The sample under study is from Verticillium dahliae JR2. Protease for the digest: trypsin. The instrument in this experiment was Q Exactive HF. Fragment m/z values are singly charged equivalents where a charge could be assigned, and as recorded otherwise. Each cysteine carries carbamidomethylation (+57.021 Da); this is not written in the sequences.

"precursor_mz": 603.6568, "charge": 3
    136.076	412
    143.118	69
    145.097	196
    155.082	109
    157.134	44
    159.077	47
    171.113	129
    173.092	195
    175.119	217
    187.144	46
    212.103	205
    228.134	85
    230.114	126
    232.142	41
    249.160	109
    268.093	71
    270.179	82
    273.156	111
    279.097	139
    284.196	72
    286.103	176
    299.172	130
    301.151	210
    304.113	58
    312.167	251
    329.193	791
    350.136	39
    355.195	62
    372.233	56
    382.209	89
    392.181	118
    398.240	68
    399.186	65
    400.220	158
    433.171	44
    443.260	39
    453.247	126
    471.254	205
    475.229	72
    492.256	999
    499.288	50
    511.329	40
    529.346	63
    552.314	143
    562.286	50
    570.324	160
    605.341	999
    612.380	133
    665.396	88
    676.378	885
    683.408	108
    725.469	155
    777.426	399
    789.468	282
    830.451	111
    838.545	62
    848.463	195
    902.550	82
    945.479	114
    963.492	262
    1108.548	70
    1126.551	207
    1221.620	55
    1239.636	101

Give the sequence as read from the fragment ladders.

For the precursor at m/z 603.6568 in charge state 3+, the neutral mass is 1807.949 Da.

We read the y series from the C-terminus, starting from water plus a proton (19.018):
y1 175.119: +156.101 = R
y2 232.142: +57.023 = G
y3 329.193: +97.051 = P
y4 492.256: +163.063 = Y
y5 605.341: +113.085 = L/I
y6 676.378: +71.037 = A
y7 777.426: +101.048 = T
y8 848.463: +71.037 = A
y9 963.492: +115.029 = D
y10 1126.551: +163.059 = Y
y11 1239.636: +113.085 = L/I
Going from the last y ion to the whole peptide (MH+): 569.32 = a stretch that the mass alone does not identify

b series | from N-terminus | start H+ (1.007):
b2 173.092: +172.085 = perhaps A + T (order unknown)
b3 230.114: +57.022 = G
b4 301.151: +71.037 = A
b5 400.220: +99.069 = V
b6 471.254: +71.034 = A
b7 570.324: +99.070 = V
b8 683.408: +113.084 = L/I

These steps get as far as [172.085]GAVAVLYDATALYPGR, leaving the gaps open. Leu and Ile weigh the same, so both are written L.

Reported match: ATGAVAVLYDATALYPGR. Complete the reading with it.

172.085 Da is AT, whose residues add up to 172.085.
Its calculated mass is 1807.947 Da, and the precursor gives 1807.949.

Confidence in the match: 99%
Fragment ions: 175.12: y1, 232.14: y2, 329.19: y3, 492.26: y4, 605.34: y5, 676.38: y6, 777.43: y7, 848.46: y8, 963.49: y9, 1126.55: y10, 1239.64: y11, 173.09: b2, 230.11: b3, 301.15: b4, 400.22: b5, 471.25: b6, 570.32: b7, 683.41: b8, 312.17: y3-17, 475.23: y4-17, 830.45: y8-18, 945.48: y9-18, 1108.55: y10-18, 1221.62: y11-18, 155.08: b2-18, 212.10: b3-18, 382.21: b5-18, 453.25: b6-18, 552.31: b7-18, 665.40: b8-18, 145.10: a2, 273.16: a4, 443.26: a6, 143.12: internal-AV-28, 159.08: internal-TG, 171.11: internal-AV, 228.13: internal-GAV, 270.18: internal-VAV, 279.10: internal-YD, 284.20: internal-AVL, 299.17: internal-GAVA, 350.14: internal-YDA, 392.18: internal-LYD, 136.08: immonium Y